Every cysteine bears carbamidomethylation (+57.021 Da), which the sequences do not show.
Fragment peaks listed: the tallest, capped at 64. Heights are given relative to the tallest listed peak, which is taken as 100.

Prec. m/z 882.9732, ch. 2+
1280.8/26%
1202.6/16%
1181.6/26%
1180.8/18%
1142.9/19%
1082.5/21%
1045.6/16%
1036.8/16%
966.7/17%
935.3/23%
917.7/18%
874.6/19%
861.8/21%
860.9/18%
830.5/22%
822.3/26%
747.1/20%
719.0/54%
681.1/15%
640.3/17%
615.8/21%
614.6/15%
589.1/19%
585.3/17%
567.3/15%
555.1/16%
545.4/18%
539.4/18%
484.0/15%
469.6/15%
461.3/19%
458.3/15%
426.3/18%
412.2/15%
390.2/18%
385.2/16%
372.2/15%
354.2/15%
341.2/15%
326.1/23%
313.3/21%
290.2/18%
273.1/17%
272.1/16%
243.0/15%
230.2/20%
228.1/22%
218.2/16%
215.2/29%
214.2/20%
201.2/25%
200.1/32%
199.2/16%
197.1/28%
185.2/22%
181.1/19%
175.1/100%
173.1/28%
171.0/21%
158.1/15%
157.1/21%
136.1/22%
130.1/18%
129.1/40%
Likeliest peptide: AAADRVVFINTGFLDR (99%)
Mods: none | Chemical formula: C79H125N23O23 | Theoretical neutral mass: 1763.9319 Da | Mass error: -0.0 ppm | From protein: Malate synthase G (glcB, I7FMS9) | Residues: 451-466 | Protein's organism: Mycolicibacterium smegmatis | Order not shown by the fragments: N10-L14
Annotated peaks:
- y1-H2O, 157.1
- y1, 175.1
- b3, 214.2
- y2-H2O, 272.1
- y2-NH3, 273.1
- y2, 290.2
- y3-H2O, 385.2
- b6-NH3, 567.3
- y12++, 719.0
- y7, 822.3
- b8, 830.5
- y9, 1082.5
- y10, 1181.6
- y11, 1280.8

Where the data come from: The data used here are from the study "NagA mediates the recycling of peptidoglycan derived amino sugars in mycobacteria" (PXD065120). Taxonomy: Mycolicibacterium smegmatis. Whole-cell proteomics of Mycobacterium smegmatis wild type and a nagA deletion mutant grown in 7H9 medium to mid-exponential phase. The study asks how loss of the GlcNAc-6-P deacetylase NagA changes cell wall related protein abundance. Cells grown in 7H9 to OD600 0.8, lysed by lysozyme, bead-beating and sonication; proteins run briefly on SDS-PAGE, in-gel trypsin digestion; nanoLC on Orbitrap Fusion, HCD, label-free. The sample: material: whole cells; medium: Middlebrook 7H9; time: mid-exponential phase (OD600 0.8); genotype: wild type. Digested with trypsin. MS instrument: Orbitrap Fusion. The fragment scans are low resolution (about ±0.5 m/z).